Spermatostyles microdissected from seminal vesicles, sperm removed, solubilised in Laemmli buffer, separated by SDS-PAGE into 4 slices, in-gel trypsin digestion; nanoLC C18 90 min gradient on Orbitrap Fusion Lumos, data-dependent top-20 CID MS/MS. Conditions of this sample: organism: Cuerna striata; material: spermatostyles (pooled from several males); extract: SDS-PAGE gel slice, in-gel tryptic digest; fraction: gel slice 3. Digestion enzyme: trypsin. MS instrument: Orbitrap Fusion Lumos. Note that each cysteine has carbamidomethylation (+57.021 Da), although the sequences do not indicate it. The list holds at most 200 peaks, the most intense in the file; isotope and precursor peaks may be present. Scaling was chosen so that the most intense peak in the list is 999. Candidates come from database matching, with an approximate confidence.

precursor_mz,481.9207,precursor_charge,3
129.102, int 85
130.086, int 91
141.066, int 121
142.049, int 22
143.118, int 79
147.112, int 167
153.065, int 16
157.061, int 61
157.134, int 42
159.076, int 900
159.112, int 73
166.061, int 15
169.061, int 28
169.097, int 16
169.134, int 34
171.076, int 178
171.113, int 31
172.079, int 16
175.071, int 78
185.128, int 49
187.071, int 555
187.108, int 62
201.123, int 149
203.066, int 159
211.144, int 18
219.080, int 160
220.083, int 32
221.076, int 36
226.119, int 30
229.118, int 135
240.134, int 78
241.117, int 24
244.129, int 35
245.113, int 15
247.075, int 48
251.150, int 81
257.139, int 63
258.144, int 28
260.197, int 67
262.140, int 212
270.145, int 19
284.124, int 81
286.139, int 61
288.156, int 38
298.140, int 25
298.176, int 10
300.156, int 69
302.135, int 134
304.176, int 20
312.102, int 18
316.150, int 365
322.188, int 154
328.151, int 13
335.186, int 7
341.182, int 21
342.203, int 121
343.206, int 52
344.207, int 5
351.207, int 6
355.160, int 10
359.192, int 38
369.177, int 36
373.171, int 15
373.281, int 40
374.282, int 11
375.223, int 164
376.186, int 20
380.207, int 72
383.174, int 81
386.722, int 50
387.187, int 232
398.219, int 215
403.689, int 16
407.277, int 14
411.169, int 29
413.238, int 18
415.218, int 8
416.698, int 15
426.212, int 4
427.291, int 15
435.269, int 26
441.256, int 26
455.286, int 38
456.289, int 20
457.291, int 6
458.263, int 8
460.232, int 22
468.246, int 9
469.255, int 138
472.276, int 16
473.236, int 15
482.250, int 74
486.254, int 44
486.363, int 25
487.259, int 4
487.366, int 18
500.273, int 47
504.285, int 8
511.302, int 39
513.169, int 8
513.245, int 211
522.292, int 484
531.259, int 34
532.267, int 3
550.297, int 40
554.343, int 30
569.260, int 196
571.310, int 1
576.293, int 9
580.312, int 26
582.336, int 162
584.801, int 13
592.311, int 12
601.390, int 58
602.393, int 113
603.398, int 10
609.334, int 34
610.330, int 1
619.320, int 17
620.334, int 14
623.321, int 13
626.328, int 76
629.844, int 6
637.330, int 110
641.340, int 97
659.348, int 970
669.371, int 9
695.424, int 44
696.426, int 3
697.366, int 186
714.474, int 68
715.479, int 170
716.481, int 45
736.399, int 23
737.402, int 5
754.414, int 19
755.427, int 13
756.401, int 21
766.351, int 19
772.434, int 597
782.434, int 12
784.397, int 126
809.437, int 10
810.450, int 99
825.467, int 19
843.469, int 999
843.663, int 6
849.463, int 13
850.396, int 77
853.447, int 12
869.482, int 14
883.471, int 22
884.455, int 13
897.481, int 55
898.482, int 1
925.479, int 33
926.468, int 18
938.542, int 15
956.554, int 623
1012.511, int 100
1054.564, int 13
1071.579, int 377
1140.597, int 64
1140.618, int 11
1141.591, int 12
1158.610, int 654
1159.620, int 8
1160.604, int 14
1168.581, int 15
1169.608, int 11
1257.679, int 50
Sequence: DAVSDLAIHFLDK 99%
Calculated monoisotopic mass: 1442.7405 Da | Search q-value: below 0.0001
What each peak is:
y1: 147.112
y2: 262.140
y3: 375.223
y4: 522.292
y5: 659.348
y6: 772.434
y6^2+: 386.722
y7: 843.469
y8: 956.554
y9: 1071.579
y10: 1158.610
y11: 1257.679
b2: 187.071
b3: 286.139
b4: 373.171
y1-H2O: 129.102
y1-NH3: 130.086
y2-H2O: 244.129
y2-NH3: 245.113
y4-H2O: 504.285
y5-H2O: 641.340
y6-H2O: 754.414
y7-H2O: 825.467
y7-H2O^2+: 413.238
y8-H2O: 938.542
y9-NH3: 1054.564
y10-H2O: 1140.597
y11-H2O^2+: 620.334
b2-H2O: 169.061
b4-H2O: 355.160
a2: 159.076
AV-CO internal: 143.118
LA-CO internal: 157.134
VS-CO internal: 159.112
VS-H2O internal: 169.097
AV internal: 171.113
SD-CO internal: 175.071
LA internal: 185.128
VS internal: 187.108
DL-CO internal: 201.123
SD internal: 203.066
DL internal: 229.118
AVS-H2O internal: 240.134
IH internal: 251.150
AVS internal: 258.144
VSD-H2O internal: 284.124
SDL-H2O internal: 298.140
DLA internal: 300.156
VSD internal: 302.135
SDL internal: 316.150
AIH internal: 322.188
FLD internal: 376.186
SDLA internal: 387.187
IHF internal: 398.219
VSDL internal: 415.218
LAIH internal: 435.269
AIHF internal: 469.255
IHFL internal: 511.302
HFLD internal: 513.245
y10-H2O iso1: 1141.591
y10 iso1: 1159.620